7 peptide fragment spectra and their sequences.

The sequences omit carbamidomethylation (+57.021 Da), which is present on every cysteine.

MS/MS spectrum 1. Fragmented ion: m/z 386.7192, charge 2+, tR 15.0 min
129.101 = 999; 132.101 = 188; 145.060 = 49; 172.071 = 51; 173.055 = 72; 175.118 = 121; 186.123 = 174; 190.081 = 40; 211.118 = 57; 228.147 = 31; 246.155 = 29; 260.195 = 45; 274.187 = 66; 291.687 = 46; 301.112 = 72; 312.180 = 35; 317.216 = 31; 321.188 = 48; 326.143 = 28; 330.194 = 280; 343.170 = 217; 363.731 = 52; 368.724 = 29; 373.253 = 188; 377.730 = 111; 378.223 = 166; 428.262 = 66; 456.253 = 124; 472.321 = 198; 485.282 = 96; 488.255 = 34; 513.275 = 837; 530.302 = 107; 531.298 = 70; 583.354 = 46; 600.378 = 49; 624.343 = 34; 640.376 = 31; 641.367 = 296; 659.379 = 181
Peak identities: 145.060 a2+; 173.055 b2+; 175.118 y1+; 274.187 y2+; 301.112 b3+; 373.253 y3+; 472.321 y4+; 583.354 y5-NH3+; 600.378 y5+; 640.376 y6-NH3+
Leading candidate: N[+0.9840]GQVVVR (prob. 98%)

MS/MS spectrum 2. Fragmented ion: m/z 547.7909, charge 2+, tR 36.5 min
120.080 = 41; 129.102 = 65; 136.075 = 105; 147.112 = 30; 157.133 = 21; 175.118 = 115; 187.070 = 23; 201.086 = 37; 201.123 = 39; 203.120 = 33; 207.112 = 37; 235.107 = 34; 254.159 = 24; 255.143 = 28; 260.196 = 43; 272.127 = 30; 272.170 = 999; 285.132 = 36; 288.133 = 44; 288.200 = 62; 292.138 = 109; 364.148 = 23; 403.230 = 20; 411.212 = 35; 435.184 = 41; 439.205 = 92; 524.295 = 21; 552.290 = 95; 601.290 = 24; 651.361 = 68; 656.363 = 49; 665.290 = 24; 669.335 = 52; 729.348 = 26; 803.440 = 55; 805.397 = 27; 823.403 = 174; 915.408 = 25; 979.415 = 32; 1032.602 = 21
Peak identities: 120.080 immonium F; 175.118 y1+; 254.159 y2-H2O+; 255.143 y2-NH3+; 272.170 y2+; 285.132 HF internal; 292.138 b3+; 411.212 a4+; 439.205 b4+; 524.295 a5+; 552.290 b5+; 651.361 b6+; 656.363 y6+; 803.440 y7+; 805.397 b8-H2O+; 823.403 b8+
Leading candidate: PGHFLVGDPR (prob. 99%)

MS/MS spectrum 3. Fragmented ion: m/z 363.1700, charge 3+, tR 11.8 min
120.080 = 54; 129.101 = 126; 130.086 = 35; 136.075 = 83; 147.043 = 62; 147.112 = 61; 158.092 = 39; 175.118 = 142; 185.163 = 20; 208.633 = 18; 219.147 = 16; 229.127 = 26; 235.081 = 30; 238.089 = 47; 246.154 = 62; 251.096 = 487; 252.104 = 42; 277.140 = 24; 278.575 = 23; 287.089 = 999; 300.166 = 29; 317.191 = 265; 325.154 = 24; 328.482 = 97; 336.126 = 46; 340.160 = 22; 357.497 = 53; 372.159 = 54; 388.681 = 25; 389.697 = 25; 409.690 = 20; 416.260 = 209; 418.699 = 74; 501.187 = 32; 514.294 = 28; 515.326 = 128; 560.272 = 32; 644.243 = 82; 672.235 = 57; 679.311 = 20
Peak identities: 158.092 y1-NH3+; 175.118 y1+; 208.633 y4++; 229.127 y2-NH3+; 235.081 b2-NH3+; 246.154 y2+; 278.575 b5-NH3++; 287.089 b5++; 300.166 y3-NH3+; 317.191 y3+; 325.154 y9+++; 409.690 y8-H2O++; 416.260 y4+; 418.699 y8++; 515.326 y5+; 644.243 a6+; 672.235 b6+
Leading candidate: NHPADVVAAR plus a calcium ion in place of two protons (+37.947 Da), site not determined (prob. 90%)

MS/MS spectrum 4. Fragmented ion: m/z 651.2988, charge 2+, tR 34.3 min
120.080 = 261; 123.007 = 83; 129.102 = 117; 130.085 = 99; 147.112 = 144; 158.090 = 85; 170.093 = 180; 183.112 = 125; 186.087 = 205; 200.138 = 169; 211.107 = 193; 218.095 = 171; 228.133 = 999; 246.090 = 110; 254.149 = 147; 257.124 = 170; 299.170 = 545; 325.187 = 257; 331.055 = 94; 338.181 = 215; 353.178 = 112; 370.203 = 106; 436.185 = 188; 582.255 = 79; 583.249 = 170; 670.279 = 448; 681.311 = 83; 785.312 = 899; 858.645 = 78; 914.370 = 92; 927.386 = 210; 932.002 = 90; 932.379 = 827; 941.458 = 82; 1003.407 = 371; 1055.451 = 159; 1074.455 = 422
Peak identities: 120.080 immonium F; 129.102 y1-H2O+; 130.085 y1-NH3+; 147.112 y1+; 158.090 NA-CO internal; 186.087 NA internal; 200.138 a2+; 211.107 b2-NH3+; 228.133 b2+; 257.124 NAA internal; 299.170 b3+; 353.178 b4-NH3+; 370.203 b4+; 436.185 y3+; 583.249 y4+; 670.279 y5+; 785.312 y6+; 914.370 y7-H2O+; 932.379 y7+; 1003.407 y8+; 1074.455 y9+
Leading candidate: LNAAFN[+0.9840]SFCEK (prob. 90%)

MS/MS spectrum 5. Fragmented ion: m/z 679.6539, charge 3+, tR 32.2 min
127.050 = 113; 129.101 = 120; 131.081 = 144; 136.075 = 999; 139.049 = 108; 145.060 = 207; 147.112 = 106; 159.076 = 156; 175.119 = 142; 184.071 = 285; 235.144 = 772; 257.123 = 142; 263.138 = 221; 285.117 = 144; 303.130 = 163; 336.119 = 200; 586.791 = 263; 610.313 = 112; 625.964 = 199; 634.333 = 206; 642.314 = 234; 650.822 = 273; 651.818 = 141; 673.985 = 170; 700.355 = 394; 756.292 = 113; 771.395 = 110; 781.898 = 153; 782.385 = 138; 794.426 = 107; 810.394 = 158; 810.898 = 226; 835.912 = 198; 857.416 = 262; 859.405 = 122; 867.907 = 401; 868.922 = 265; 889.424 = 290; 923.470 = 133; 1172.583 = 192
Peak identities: 127.050 b2-H2O+; 131.081 GT-CO internal; 136.075 immonium Y; 145.060 b2+; 159.076 GT internal; 175.119 y1+; 184.071 b3-H2O+; 235.144 YV-CO internal; 263.138 YV internal; 285.117 b4-H2O+; 303.130 b4+; 336.119 N[+0.9840]GY internal; 586.791 y10++; 634.333 y5+; 642.314 y11-NH3++; 650.822 y11++; 673.985 parent-NH3+++; 700.355 y12++; 771.395 y6+; 781.898 y13++; 794.426 y7-CH4SO+; 810.394 y14++; 810.898 y14++ M+1; 835.912 y15-CH4SO++; 859.405 y15-NH3++; 867.907 y15++; 1172.583 y10+
Leading candidate: GSGTN[+0.9840]GYVQSNLSHLM[+15.9949]QAR (prob. 90%)

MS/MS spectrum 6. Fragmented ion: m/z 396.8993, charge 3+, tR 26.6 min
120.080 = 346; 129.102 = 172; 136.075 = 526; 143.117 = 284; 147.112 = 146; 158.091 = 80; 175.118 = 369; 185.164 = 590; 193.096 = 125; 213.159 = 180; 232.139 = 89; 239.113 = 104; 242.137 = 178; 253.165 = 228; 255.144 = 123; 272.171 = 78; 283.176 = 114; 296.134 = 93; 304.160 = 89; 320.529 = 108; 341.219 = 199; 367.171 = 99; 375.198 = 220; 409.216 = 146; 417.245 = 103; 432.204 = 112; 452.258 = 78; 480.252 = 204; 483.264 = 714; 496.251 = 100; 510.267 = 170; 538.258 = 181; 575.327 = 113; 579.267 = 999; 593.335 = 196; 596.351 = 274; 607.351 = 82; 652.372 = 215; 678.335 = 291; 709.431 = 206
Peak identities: 158.091 y1-NH3+; 175.118 y1+; 232.139 y2+; 242.137 y5++; 296.134 GTH internal; 320.529 y9+++; 367.171 b4+; 409.216 GTHI internal; 452.258 a5+; 480.252 b5+; 483.264 y5+; 575.327 b6-H2O+; 593.335 b6+; 596.351 y6+; 709.431 y7+
Leading candidate: AGTHILIAT[-18.0106]PGR (prob. 85%); anything else (prob. 15%)

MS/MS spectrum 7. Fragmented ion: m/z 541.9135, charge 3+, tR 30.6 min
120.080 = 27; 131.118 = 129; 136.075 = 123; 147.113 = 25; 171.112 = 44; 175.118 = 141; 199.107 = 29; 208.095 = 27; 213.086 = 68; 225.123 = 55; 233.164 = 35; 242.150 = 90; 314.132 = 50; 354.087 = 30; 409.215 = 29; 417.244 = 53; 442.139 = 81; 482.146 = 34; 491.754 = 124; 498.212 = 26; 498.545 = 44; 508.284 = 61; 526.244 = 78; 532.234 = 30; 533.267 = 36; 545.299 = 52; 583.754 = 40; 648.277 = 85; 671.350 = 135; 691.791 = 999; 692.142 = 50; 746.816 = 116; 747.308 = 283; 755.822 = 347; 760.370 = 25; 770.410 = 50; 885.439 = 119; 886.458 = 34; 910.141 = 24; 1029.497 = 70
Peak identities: 136.075 immonium Y; 175.118 y1+; 225.123 b2-NH3+; 242.150 b2+; 354.087 SED[+21.9819] internal; 417.244 y3+; 482.146 QSED[+21.9819] internal; 545.299 y4+; 583.754 y9++; 648.277 y10++; 691.791 y11++; 746.816 y12-H2O++; 747.308 y12-NH3++; 755.822 y12++; 1029.497 y8+
Leading candidate: IQSEDYSAYQIER with a sodium ion in place of a proton (+21.982 Da) (unlocalised) (prob. 90%)

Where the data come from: Sample: Caenorhabditis elegans. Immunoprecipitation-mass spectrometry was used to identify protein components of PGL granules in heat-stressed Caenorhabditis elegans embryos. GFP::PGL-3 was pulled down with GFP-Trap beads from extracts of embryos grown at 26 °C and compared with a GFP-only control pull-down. Recorded for this sample: material: embryos; treatment: heat stress (26 °C); extract: GFP-Trap immunoprecipitation. The peptides result from digestion with trypsin. Mass spectrometer Orbitrap Exploris 480, fragmentation HCD.